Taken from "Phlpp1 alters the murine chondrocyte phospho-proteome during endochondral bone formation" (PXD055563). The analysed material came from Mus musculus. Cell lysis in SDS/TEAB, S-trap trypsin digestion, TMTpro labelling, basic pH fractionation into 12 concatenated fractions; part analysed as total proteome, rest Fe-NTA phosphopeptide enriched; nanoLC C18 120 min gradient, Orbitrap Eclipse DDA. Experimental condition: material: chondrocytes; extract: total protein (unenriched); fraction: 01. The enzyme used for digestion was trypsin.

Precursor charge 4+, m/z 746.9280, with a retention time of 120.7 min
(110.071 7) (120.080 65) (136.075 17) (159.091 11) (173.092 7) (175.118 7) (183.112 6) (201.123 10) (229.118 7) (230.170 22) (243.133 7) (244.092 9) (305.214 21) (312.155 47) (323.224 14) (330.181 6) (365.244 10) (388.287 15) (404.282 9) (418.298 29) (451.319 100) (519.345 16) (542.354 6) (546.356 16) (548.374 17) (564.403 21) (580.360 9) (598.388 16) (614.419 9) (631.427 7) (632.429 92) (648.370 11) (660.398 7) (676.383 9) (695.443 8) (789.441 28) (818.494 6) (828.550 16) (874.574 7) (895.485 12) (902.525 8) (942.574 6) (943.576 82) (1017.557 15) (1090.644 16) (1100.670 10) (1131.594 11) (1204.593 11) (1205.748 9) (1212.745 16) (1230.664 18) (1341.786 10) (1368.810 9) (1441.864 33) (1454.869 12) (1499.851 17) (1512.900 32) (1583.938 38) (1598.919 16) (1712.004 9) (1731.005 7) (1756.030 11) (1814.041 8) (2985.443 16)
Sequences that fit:
* (tmtpro)-K(tmtpro)HPELIDAAFTNFFFFK(tmtpro) [0.99]
Error: +1.6 ppm | Share of listed intensity explained: 30% | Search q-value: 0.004 | Protein match: Protein O-glucosyltransferase 2 (Poglut2, Q9JHP7) | Position in protein: 325-341 | Taxon: Mus musculus | Measured neutral mass: 2983.683 Da | Stretches of unproven order: K1-H2, P3-E4, L5-D7, T11-F15
Peaks accounted for: 451.319 is y(1), 598.388 is y(2), 874.574 is b(2), 1100.670 is b(4), 1441.864 is b(7), 1512.900 is b(8), 1583.938 is b(9), 1731.005 is b(10), 1814.041 is b(11)-H2O, 110.071 is H immonium, 120.080 is F immonium, 305.214 is intact tag